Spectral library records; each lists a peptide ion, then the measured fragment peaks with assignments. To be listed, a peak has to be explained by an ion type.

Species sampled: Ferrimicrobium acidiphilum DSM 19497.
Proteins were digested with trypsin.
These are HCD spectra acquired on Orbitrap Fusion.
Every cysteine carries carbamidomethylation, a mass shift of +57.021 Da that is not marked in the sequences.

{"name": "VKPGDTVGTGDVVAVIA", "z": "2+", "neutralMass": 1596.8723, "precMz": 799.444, "mz_values": [143.118, 171.113, 185.165, 203.139, 213.159, 228.171, 270.181, 284.198, 514.257, 554.787, 563.792, 598.321, 604.319, 613.325, 639.840, 648.846, 697.383, 698.379, 855.464, 1027.506, 1108.564, 1126.575, 1225.640, 1278.666, 1296.681, 1370.716, 1395.750], "intensity_values": [50, 92, 113, 308, 112, 175, 73, 65, 141, 101, 431, 150, 133, 283, 233, 573, 64, 119, 48, 399, 60, 714, 338, 58, 999, 55, 679], "label": ["VA-28 internal", "VA internal", "VI-28 internal", "y2", "VI internal", "b2", "VVA internal", "y3-18", "b11^2", "b12-18^2", "b12^2", "b6", "b13-18^2", "b13^2", "b14-18^2", "b14^2", "b7", "b15^2", "b9", "b11", "b12-18", "b12", "b13", "b14-18", "b14", "y15", "b15"]}
Confidence: very high, 99%

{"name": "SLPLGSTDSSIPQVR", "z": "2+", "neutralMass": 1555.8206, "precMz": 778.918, "mz_values": [173.128, 183.149, 201.123, 211.144, 268.166, 298.176, 355.198, 456.245, 499.299, 571.274, 612.387, 669.855, 678.860, 699.413, 786.448, 840.406, 858.416, 901.476, 1002.520, 1089.557, 1146.575, 1259.656, 1356.711], "intensity_values": [67, 120, 31, 65, 67, 58, 37, 29, 296, 68, 32, 135, 999, 54, 197, 37, 32, 204, 167, 142, 494, 99, 137], "label": ["a2", "LP-28 internal", "b2", "LP internal", "PLG internal", "b3", "PLGS internal", "PLGST internal", "y4", "PLGSTD internal", "y5", "y13-18^2", "y13^2", "y6", "y7", "b9-18", "b9", "y8", "y9", "y10", "y11", "y12", "y13"]}
Confidence: very high, 99%

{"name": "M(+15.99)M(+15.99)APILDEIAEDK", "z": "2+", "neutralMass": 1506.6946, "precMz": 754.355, "mz_values": [147.113, 183.149, 211.143, 231.080, 262.140, 295.078, 302.117, 338.120, 348.106, 358.163, 366.115, 373.172, 391.183, 429.197, 439.256, 462.220, 548.258, 568.299, 571.802, 575.304, 576.253, 607.320, 681.382, 689.341, 704.347, 722.357, 804.366, 819.375, 932.458, 1045.544, 1124.585, 1142.596, 1195.627, 1213.631, 1360.674], "intensity_values": [17, 21, 15, 86, 50, 370, 237, 14, 18, 13, 195, 21, 22, 12, 26, 92, 13, 45, 88, 54, 27, 20, 39, 21, 65, 36, 13, 112, 158, 56, 32, 999, 15, 324, 24], "label": ["y1", "PI-28 internal", "PI internal", "b2-64", "y2", "b2", "b3-64", "a3", "b3-18", "LDE internal", "b3", "y3-18", "y3", "DEIA internal", "PILD internal", "y4", "a5", "PILDE internal", "y10^2", "y5", "b5", "y11^2", "PILDEI internal", "b6", "y6", "precursor-64^2", "b7", "y7", "y8", "y9", "y10-18", "y10", "y11-18", "y11", "y12"]}
Confidence: very high, 99%